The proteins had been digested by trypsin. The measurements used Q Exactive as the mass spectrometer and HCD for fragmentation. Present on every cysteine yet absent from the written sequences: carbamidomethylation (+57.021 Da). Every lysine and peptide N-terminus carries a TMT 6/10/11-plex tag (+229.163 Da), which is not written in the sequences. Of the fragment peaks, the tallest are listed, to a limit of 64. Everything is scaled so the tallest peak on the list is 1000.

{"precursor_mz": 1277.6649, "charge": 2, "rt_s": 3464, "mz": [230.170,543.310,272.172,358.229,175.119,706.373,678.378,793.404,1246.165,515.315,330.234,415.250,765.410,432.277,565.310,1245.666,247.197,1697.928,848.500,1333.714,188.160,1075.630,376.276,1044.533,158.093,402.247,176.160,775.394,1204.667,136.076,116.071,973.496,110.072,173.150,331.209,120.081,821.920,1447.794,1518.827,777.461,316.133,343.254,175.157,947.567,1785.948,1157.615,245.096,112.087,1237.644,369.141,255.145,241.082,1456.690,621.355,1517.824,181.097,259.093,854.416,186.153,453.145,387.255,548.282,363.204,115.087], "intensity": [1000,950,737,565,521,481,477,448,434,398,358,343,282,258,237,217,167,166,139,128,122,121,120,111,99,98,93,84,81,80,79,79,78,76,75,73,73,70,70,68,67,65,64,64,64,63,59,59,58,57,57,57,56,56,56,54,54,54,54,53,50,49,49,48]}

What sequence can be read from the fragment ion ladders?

Converting the precursor at m/z 1277.6649 (2+) to neutral mass gives 2553.315 Da.

For the y series, read from the C-terminus and start from water plus a proton (19.018):
y1 175.119: +156.101 = R
y 331.209: +156.090 = perhaps R, or G + V (order unknown)
y 402.247: +71.038 = A
y 565.310: +163.063 = Y
y 777.461: +212.151 = perhaps L/I + V (order unknown)
y 848.500: +71.039 = A
y 947.567: +99.067 = V
y 1075.630: +128.063 = Q
y 1204.667: +129.037 = E
y 1333.714: +129.047 = E
y 1517.824: +184.110 = perhaps A + L/I (order unknown)
Final y -> MH+: 1036.50 = an unassigned stretch

Here is the b series, read from the N-terminus and starting from a proton (1.007):
b1 358.229: +357.222 = Q with the terminal +229.16
b2 415.250: +57.021 = G
b3 543.310: +128.060 = Q
b4 706.373: +163.063 = Y
b5 793.404: +87.031 = S

The complement of y 1517.824 lies 244.10 from b 793.404: perhaps F + P, or M(+15.99) + P (order unknown)

Result: QGQYS[244.10][184.110]EEQVA[212.151]YA[156.090]R, incomplete where a mass is shown.

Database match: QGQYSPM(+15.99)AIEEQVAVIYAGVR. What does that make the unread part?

244.10: PM(+15.99), 244.088 by calculation
184.110: AI, 184.121 by calculation
212.151: VI, 212.152 by calculation
156.090: GV, 156.090 by calculation
The peptide's calculated mass is 2553.310 Da.

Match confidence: confident, 99%
Identified fragments: 175.119: y1, 331.209: y3, 402.247: y4, 565.310: y5, 777.461: y7, 848.500: y8, 947.567: y9, 1075.630: y10, 1204.667: y11, 1333.714: y12, 1517.824: y14, 358.229: b1, 415.250: b2, 543.310: b3, 706.373: b4, 793.404: b5, 158.093: y1-NH3, 548.282: y5-NH3, 1697.928: y16-CH4SO, 775.394: b5-H2O, 973.496: b7-CH4SO, 1044.533: b8-CH4SO, 1157.615: b9-CH4SO, 330.234: a1, 387.255: a2, 515.315: a3, 678.378: a4, 765.410: a5, 1245.666: parent-CH4SO(2+), 241.082: internal-EE-H2O, 245.096: internal-PM(+15.99), 259.093: internal-EE, 316.133: internal-PM(+15.99)A, 112.087: Imm-R-NH3, 136.076: Imm-Y, 230.170: tag ion, 1246.165: parent-CH4SO(2+) 13C, 1518.827: y14 13C